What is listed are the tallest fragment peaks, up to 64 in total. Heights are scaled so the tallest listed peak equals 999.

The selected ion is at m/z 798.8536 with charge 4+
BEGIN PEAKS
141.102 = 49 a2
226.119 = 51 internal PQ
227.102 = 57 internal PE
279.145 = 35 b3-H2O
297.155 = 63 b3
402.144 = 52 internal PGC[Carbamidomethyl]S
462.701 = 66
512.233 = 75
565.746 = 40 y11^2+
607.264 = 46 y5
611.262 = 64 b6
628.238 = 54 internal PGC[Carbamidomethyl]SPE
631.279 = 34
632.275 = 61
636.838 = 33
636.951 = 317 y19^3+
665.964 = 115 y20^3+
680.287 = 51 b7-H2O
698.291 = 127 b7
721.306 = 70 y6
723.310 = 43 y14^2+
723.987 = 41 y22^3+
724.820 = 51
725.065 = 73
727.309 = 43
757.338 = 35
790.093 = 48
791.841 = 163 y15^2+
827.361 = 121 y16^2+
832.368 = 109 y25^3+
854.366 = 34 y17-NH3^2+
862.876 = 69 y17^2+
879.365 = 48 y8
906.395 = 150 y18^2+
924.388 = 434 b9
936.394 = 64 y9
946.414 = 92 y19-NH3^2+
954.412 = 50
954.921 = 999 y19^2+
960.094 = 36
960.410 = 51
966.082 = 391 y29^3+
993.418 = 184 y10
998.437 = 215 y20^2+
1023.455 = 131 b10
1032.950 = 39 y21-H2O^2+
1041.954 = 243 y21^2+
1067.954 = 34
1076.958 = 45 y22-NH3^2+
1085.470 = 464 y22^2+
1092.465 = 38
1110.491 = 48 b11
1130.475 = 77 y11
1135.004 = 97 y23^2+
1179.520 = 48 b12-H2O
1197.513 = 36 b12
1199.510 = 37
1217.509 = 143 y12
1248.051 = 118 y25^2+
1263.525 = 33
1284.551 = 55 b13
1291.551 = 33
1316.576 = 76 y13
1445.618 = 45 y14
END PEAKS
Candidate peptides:
- APQPGC[Carbamidomethyl]SPEVSSSPSAAHEVSHGGSANAC[Carbamidomethyl]NSR: leaning, 80%
- PAQPGC[Carbamidomethyl]SPEVSSSPSAAHEVSHGGSANAC[Carbamidomethyl]NSR: doubtful, 15%

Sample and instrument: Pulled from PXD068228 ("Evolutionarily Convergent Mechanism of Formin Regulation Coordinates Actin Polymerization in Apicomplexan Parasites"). Origin (species): Toxoplasma gondii ME49. Conditions of this sample: strain: ME49; extract: in-gel tryptic digest. Peptides were generated by digestion with trypsin. Instrument: Orbitrap Eclipse.